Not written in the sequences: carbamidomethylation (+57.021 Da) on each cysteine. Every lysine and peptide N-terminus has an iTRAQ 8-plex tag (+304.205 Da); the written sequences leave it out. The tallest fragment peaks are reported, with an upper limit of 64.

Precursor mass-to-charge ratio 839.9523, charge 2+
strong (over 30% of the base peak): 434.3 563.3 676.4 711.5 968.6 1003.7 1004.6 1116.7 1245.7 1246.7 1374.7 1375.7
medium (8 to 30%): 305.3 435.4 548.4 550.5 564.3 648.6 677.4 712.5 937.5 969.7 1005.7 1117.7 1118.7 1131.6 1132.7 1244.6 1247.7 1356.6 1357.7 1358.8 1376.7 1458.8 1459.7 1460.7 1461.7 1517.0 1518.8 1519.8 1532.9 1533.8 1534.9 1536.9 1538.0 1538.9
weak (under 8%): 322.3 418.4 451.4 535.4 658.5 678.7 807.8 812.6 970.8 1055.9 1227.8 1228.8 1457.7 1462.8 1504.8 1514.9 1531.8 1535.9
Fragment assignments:
y2-NH3: 305.3
y2: 322.3
y3-NH3: 418.4
b1: 434.3
y3: 435.4
a2: 535.4
y4: 548.4
b2: 563.3
b2 isotope: 564.3
a3: 648.6
b3-H2O: 658.5
b3: 676.4
b3 isotope: 677.4
y5: 711.5
y5 isotope: 712.5
b5: 968.6
b5 isotope: 969.7
y7: 1003.7
y7 isotope: 1004.6
y8: 1116.7
y8 isotope: 1117.7
b6: 1131.6
b6 isotope: 1132.7
y9-H2O: 1227.8
y9-NH3: 1228.8
b7: 1244.6
y9: 1245.7
y9 isotope: 1246.7
b8: 1357.7
b8 isotope: 1358.8
b9: 1504.8
Top hit: EEIYEYIIFR - firm, 99%
Mods: only the fixed ones; Molecular formula: C73[13C]7H119N16[15N]O22; Theoretical neutral mass: 1677.8921 Da; Mass error: -1.2 ppm; Matched intensity: 62%; Bond coverage: 8 of 9; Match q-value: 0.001; Stretches of unproven order: Y4-E5

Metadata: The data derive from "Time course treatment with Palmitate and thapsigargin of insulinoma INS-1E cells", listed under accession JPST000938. The specimen is from Rattus rattus. Recorded for this sample: material: INS-1E insulinoma cells; strain: INS-1E. Proteins were digested with trypsin. How were the spectra acquired? On LTQ Orbitrap Velos, using CID. Expect fragment mass errors of up to 0.5 m/z.